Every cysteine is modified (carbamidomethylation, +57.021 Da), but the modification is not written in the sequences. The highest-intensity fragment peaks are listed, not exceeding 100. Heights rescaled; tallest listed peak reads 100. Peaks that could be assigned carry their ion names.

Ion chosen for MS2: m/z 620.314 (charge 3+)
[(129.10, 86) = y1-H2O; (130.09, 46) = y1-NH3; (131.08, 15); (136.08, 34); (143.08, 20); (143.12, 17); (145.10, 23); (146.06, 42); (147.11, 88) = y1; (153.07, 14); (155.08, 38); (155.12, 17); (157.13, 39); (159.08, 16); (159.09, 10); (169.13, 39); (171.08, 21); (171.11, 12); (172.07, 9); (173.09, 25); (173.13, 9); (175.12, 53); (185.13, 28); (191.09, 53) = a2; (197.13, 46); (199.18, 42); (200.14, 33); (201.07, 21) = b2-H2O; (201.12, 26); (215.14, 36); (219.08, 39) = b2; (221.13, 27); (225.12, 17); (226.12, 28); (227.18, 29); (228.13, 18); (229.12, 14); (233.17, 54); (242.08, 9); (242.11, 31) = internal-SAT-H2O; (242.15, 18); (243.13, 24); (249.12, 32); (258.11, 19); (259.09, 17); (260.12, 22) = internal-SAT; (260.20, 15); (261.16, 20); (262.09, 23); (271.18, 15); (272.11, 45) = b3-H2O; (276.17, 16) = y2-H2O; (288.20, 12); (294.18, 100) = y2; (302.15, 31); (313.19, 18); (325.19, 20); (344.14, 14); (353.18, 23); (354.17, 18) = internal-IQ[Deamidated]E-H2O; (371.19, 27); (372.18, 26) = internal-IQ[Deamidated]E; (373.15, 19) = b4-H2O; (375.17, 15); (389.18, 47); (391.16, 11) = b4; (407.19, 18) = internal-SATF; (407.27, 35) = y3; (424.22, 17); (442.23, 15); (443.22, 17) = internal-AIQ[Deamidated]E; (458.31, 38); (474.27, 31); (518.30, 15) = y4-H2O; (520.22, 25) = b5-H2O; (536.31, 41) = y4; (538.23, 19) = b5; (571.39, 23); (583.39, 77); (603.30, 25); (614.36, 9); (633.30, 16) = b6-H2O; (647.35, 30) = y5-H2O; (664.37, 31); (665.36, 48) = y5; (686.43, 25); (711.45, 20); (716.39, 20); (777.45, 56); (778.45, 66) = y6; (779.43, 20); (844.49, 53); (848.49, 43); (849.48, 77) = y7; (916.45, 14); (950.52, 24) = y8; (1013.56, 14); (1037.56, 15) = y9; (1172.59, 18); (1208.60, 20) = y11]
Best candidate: MSATFIGNSTAIQ[Deamidated]ELFK
Confidence in the match: highly likely
Calculated monoisotopic mass: 1857.9183 Da
Intensity explained: 38%
Cleavages seen: 13 of 16
Order not fixed by the main ion series: M1-S2, A3-T4, G7-N8

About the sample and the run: The sample was prepared from Homo sapiens. Conditions of this sample: material: cell line; strain: HEYA8. Digestion protease: trypsin. Fragmentation used: HCD.